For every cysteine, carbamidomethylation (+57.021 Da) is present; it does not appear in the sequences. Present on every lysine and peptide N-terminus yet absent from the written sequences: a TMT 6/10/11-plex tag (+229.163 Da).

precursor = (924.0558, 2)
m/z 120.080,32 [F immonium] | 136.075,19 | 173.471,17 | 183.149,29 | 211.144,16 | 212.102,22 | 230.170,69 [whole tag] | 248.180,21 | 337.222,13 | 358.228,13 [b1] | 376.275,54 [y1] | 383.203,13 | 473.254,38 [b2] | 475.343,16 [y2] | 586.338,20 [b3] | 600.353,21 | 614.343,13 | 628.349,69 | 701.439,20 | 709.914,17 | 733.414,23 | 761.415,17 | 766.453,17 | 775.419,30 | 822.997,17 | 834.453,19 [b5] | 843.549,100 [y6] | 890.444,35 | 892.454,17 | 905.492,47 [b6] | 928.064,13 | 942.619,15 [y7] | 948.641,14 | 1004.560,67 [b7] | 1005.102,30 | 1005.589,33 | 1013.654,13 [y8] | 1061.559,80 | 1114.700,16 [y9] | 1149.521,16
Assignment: QDLFTAVPASLVK
Match probability: 99%
Modified residues: only the fixed ones | Formula: C80[13C]8H145N17[15N]2O23 | Calculated monoisotopic mass: 1846.0970 Da | Backbone bonds with an ion: 9 of 12 | Source protein: Signal recognition particle receptor subunit beta (CTHT_0022040, G0S401) | Residues: 251-263 | Residues the ladder does not order: P8-L11

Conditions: The sample is from Thermochaetoides thermophila. The proteins had been digested by trypsin. Recorded with HCD fragmentation (instrument: Q Exactive Plus).